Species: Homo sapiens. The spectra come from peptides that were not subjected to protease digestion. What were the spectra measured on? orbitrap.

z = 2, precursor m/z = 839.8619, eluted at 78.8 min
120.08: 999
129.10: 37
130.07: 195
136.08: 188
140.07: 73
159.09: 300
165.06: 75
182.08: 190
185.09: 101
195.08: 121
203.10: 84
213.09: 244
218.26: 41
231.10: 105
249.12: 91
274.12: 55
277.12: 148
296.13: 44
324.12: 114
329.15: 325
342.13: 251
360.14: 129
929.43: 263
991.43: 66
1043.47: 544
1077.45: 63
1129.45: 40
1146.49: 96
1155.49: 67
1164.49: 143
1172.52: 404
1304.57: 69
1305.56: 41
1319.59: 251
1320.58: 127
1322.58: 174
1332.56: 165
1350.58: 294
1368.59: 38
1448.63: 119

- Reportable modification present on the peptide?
  No, nothing to report.

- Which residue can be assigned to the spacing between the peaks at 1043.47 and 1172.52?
  The two peaks differ by 129.05; this matches glutamate (E), residue mass 129.04.

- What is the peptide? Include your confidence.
  1. ETEFENGNRSWFY	99%

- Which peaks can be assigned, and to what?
  136.08,imm Y
159.09,imm W
182.08,y1
203.10,a2
213.09,b2-18
231.10,b2
249.12,internal-EF-28
274.12,internal-SW
277.12,internal-EF
329.15,y2
342.13,b3-18
360.14,b3
929.43,y7
1043.47,y8
1077.45,b9
1146.49,b10-18
1155.49,y9-17
1164.49,b10
1172.52,y9
1319.59,y10
1322.58,a11
1332.56,b11-18
1350.58,b11
1448.63,y11

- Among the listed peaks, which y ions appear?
  y1, y2, y7, y8, y9, y10 and y11.